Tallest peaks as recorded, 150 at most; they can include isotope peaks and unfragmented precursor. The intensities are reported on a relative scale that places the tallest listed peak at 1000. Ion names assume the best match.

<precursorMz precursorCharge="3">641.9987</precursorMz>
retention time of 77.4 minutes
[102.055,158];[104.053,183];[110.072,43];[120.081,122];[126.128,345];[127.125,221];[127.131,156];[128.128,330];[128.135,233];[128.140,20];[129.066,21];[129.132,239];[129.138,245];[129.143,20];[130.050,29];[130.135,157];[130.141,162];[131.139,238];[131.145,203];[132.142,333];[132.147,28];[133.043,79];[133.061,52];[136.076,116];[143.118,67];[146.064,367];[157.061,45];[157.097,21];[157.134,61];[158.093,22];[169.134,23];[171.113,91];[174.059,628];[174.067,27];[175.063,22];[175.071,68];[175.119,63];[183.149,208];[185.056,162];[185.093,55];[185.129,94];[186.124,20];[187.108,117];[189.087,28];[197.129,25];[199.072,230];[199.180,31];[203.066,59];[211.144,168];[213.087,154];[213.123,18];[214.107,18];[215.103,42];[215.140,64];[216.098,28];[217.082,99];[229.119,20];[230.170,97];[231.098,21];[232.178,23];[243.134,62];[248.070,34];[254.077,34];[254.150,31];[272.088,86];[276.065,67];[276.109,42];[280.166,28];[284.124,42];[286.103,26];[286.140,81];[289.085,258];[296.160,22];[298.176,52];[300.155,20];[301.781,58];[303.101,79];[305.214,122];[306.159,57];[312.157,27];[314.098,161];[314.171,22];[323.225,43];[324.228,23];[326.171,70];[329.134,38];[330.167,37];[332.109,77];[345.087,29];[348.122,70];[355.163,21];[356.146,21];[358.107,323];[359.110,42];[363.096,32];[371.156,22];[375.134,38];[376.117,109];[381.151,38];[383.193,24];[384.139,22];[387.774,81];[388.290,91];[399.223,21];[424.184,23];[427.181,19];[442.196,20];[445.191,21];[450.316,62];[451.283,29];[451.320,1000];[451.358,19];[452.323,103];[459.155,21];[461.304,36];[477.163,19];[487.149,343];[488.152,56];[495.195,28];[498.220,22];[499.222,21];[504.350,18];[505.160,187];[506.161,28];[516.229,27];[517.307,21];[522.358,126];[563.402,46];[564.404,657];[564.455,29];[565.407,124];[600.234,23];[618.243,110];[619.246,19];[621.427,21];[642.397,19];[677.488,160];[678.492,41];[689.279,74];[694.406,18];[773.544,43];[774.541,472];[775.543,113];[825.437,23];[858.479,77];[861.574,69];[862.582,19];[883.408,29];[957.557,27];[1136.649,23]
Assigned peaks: 102.06 = imm. E; 104.05 = imm. M; 126.13 = tag reporter; 127.13 = tag reporter; 127.13 = tag reporter; 128.13 = tag reporter; 128.14 = tag reporter; 128.14 = tag reporter; 129.13 = tag reporter; 129.14 = tag reporter; 129.14 = tag reporter; 130.14 = tag reporter; 130.14 = tag reporter; 131.14 = tag reporter; 131.15 = tag reporter; 132.14 = tag reporter; 132.15 = tag reporter; 133.04 = imm. C(cam); 143.12 = int(AV-CO); 146.06 = a1; 157.10 = int(SP-CO); 157.13 = int(IA-CO); 171.11 = int(AV); 174.06 = b1; 175.06 = b1 isotope; 175.07 = int(DS-CO); 183.15 = int(PL-CO); 185.06 = int(DS-H2O); 185.09 = int(SP); 185.13 = int(IA); 187.11 = int(VD-CO); 189.09 = int(SE-CO); 199.07 = int(SE-H2O); 203.07 = int(DS); 211.14 = int(PL); 215.10 = int(VD); 215.14 = int(EI-CO); 217.08 = int(SE); 243.13 = int(EI); 248.07 = int(C[Carbamidomethyl]S); 276.07 = int(DC[Carbamidomethyl]); 280.17 = int(SPL-H2O); 286.14 = int(AVD); 289.09 = b2; 296.16 = int(EIA-H2O); 298.18 = int(SPL); 305.21 = tag ion; 312.16 = int(SEI-H2O); 314.10 = int(DSE-H2O); 314.17 = int(EIA); 324.23 = int(PLL); 330.17 = int(SEI); 332.11 = int(DSE); 345.09 = int(DC[Carbamidomethyl]S-H2O); 348.12 = a3; 358.11 = b3-H2O; 359.11 = b3-H2O isotope; 363.10 = int(DC[Carbamidomethyl]S); 375.13 = int(VDC[Carbamidomethyl]); 376.12 = b3; 387.77 = y4++; 399.22 = int(IAVD); 445.19 = int(DSEI); 451.32 = y1; 452.32 = y1 isotope; 477.16 = a4; 487.15 = b4-H2O; 488.15 = b4-H2O isotope; 505.16 = b4; 506.16 = b4 isotope; 564.40 = y2; 565.41 = y2 isotope; 600.23 = b5-H2O; 618.24 = b5; 619.25 = b5 isotope; 677.49 = y3; 678.49 = y3 isotope; 689.28 = b6; 774.54 = y4; 775.54 = y4 isotope; 861.57 = y5; 862.58 = y5 isotope
Sequences that fit:
#1 [Acetyl]-MDSEIAVDC[Carbamidomethyl]SPLLK[TMTpro] - almost certain
Formula: C76[13C]7H139N17[15N]2O28S2
Monoisotopic mass: 1922.9654 Da
Precursor error: +4.6 ppm
Share of listed intensity explained: 81%
Bonds covered: 11 of 13
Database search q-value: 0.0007
Observed mass: 1922.974 Da
Residues the ladder does not order: V7-C9

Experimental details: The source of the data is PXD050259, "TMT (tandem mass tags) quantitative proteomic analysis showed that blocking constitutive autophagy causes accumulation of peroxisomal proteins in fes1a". The origin of the sample is Arabidopsis thaliana. Sample details: material: seedlings; medium: MS solid medium. The proteins were cleaved with trypsin. The fragmentation method was HCD, and the measurements were made on Q Exactive HF.